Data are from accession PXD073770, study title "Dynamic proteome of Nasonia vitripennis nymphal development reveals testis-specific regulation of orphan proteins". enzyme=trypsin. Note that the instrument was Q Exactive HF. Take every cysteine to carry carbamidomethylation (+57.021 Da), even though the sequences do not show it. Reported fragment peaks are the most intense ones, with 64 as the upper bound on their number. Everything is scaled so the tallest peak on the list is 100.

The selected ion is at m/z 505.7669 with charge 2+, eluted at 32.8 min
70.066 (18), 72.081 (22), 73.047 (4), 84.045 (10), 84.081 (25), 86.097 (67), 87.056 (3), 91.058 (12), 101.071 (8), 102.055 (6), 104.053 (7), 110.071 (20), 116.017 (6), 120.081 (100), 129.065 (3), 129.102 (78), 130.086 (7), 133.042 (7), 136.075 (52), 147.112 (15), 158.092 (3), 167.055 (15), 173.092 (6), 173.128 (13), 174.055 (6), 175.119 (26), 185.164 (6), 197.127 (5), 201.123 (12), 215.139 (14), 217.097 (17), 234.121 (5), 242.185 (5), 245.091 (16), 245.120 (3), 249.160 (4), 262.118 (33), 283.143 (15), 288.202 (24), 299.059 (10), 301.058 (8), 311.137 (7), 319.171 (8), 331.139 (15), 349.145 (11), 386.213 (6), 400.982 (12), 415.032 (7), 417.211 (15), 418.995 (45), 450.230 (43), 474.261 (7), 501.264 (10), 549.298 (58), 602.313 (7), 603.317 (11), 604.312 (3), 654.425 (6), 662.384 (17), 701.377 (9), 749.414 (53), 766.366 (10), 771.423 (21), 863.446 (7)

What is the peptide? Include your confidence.
FNSLVTSSR (confident)

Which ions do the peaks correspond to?
120.081: immonium F; 86.097: immonium L/I; 549.298: y5; 749.414: y7; 450.230: y4; 262.118: b2; 175.119: y1; 72.081: immonium V; 662.384: y6; 245.091: b2-NH3; 331.139: b3-H2O; 173.128: internal SL-CO; 201.123: internal SL; 234.121: a2; 87.056: immonium N; 158.092: y1-NH3

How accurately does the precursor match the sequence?
The error is 0.0 ppm, given a calculated m/z of 505.7669.

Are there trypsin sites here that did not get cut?
Missed cleavages: none.

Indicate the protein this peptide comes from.
KOW domain-containing protein (100119535, A0A7M7G558), residues 3 to 11.

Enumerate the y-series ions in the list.
y1, y4, y5, y6 and y7.